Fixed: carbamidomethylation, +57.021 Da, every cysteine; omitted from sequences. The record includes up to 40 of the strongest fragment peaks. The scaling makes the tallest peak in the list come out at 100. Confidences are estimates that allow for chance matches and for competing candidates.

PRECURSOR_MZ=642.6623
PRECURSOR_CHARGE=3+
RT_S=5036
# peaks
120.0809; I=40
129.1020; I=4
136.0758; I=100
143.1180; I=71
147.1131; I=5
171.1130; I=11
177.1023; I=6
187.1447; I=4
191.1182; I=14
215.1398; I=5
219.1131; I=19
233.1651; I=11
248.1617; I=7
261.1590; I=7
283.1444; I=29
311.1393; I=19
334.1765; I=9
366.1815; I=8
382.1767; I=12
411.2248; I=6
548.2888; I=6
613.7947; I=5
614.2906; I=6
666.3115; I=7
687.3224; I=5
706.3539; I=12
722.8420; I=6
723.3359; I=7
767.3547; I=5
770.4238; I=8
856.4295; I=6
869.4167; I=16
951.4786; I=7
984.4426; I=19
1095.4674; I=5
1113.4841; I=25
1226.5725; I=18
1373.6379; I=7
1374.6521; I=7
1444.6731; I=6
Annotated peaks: no ion series assigned
Interpretation: none found
Neutral mass: 1924.965 Da

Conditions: The sample was taken from Dicentrarchus labrax. Conditions of this sample: material: blood serum. The sample was digested using trypsin. These spectra were measured on Orbitrap Exploris 480.